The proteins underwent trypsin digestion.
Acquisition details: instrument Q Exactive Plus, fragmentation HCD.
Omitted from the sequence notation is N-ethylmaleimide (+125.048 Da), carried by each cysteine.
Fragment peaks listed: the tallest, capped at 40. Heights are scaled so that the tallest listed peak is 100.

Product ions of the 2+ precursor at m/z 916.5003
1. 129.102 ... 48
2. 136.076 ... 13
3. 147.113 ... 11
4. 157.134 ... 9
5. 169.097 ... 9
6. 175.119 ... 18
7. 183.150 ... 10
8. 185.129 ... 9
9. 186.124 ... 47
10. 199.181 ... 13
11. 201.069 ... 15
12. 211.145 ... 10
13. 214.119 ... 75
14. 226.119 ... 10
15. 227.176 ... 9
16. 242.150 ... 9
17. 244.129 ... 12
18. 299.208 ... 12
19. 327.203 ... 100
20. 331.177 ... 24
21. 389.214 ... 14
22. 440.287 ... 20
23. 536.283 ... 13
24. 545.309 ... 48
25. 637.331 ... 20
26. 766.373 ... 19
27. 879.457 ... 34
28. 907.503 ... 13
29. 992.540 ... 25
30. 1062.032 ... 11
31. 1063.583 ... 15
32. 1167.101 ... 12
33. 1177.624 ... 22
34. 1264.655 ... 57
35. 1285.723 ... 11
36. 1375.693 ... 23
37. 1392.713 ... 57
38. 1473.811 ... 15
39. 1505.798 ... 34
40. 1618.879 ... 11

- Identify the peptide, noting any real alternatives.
  NVLIQSNAILETFGNAK, very high

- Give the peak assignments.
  [(147.113, "y1"), (389.214, "y4"), (536.283, "y5"), (637.331, "y6"), (766.373, "y7"), (879.457, "y8"), (992.540, "y9"), (1063.583, "y10"), (1177.624, "y11"), (1264.655, "y12"), (1392.713, "y13"), (1505.798, "y14"), (1618.879, "y15"), (214.119, "b2"), (327.203, "b3"), (440.287, "b4"), (129.102, "y1-H2O"), (1375.693, "y13-NH3"), (186.124, "a2"), (299.208, "a3"), (907.503, "precursor-H2O^2+"), (157.134, "int AI-CO"), (185.129, "int AI"), (199.181, "int LI-CO"), (227.176, "int LI"), (242.150, "int IQ")]

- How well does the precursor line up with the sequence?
  A theoretical m/z of 916.4993 puts the error at +1.1 ppm.

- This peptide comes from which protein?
  Unconventional myosin ID (Myo31DF, Q23978), residues 134 to 150.

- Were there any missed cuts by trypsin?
  Missed cleavages: none.